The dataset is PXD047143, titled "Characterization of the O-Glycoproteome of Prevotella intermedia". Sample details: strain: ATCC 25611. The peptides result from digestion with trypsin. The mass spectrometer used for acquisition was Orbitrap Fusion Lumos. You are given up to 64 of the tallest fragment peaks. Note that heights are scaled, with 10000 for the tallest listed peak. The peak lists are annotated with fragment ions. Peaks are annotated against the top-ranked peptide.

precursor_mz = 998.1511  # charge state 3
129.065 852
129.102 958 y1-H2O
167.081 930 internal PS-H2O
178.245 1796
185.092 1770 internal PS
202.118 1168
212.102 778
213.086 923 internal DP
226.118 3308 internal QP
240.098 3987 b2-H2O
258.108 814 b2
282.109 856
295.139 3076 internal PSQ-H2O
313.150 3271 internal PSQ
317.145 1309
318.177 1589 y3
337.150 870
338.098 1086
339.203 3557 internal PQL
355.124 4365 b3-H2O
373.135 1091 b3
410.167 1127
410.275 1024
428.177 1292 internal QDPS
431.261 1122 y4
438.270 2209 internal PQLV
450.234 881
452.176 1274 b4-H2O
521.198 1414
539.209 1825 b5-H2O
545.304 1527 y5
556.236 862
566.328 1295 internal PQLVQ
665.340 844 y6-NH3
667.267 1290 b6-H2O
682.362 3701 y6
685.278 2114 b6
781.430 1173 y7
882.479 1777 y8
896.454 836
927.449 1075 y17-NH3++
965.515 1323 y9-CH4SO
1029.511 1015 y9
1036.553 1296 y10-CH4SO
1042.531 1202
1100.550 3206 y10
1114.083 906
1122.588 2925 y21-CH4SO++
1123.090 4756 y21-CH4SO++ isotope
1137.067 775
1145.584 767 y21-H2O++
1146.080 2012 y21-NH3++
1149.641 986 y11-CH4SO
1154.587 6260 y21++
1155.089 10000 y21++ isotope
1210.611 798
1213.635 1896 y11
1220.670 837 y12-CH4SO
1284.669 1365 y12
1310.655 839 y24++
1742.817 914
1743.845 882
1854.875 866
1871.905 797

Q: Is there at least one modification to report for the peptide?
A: Yes, it has oxidation on M19.

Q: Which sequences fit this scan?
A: EQDPSQPQLVQSNEQALAM(ox)TVHNLGNK
Confidence: 0.99